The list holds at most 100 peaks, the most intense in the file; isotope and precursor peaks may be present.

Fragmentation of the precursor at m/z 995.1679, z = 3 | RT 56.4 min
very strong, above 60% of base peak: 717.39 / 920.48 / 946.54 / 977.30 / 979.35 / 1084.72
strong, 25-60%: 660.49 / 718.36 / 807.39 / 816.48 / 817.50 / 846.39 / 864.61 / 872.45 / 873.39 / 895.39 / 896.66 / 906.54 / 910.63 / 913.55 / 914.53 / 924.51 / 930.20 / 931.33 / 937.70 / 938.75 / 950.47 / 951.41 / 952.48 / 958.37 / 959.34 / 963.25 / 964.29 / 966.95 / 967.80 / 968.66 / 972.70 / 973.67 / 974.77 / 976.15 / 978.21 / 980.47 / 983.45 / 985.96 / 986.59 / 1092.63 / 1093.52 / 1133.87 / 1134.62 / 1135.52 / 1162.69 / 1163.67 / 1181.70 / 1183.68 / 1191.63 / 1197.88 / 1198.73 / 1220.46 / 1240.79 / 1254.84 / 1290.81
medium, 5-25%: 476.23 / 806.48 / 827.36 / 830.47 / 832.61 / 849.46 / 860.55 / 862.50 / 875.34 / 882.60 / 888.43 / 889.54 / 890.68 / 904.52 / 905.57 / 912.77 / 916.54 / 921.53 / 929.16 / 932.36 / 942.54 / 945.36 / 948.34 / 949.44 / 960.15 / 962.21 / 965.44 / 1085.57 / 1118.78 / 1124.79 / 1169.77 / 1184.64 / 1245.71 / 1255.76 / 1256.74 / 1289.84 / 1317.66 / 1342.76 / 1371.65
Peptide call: PHGAVGVPDQEGISDADFVLYVGALATER [near certain, 99%]
Modifications: none | Formula: C132H203N35O44 | Monoisotopic mass: 2982.4723 Da | Mass error: +3.2 ppm | Intensity explained: 26% | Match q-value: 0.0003 | Specificity: one end was not made by the enzyme
Peaks accounted for: 717.39 [y7], 946.54 [b19++], 979.35 [y9], 920.48 [y17++], 1084.72 [b21++], 1162.69 [b23++], 1254.84 [b25++], 980.47 [y9 isotope], 816.48 [y8], 1092.63 [y10], 718.36 [y7 isotope], 660.49 [y6], 1191.63 [y11], 1093.52 [y10 isotope], 958.37 [b10], 1183.68 [y22++], 817.50 [y8 isotope], 830.47 [b9], 476.23 [y4]

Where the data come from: The sample: run type: standard; material: synthetic tryptic peptide pool. Mass spectrometer Orbitrap Fusion ETD, fragmentation CID. The fragment scans are low resolution (about ±0.5 m/z). These are synthetic peptides, not a digest.